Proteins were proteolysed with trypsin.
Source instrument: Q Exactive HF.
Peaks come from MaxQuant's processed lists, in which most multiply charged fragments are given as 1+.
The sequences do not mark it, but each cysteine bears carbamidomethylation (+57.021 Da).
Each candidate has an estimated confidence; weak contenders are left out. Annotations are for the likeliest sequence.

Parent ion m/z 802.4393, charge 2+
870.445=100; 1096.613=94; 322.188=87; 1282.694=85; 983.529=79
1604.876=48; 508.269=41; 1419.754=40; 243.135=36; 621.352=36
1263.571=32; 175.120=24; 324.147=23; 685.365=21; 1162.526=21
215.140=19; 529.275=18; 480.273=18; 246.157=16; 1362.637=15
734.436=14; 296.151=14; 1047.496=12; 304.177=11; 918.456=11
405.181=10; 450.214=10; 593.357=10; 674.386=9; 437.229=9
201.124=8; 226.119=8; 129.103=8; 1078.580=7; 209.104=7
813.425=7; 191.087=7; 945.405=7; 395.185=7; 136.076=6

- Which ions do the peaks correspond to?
  y1 +R = 175.120, y2 +A = 246.157, y5 +GPE = 529.275, y7 +GV = 685.365, y8 +Q = 813.425, y9 +G = 870.445, y10 +I = 983.529, y11 +L = 1096.613, y12 +W = 1282.694, y13 +H = 1419.754, b3 +LAH = 322.188, b4 +W = 508.269, b5 +L = 621.352, b6 +I = 734.436, b3-H2O = 304.177, a4 = 480.273, a5 = 593.357, int AH = 209.104, int HW-CO = 296.151, int HW = 324.147, int AHW = 395.185, int HWL = 437.229

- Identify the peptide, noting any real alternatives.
  LAHWLIGQGVGPEAR
ID confidence: secure

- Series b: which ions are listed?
  b3, b4, b5 and b6.

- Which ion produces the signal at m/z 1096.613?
  The identity of the m/z 1096.613 peak is y11: the last 11 residues (LIGQGVGPEAR), charge 1+.

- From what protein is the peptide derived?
  Tyrocidine synthase 3 (tycC3, A0ABY3YY77), residues 1511 to 1525.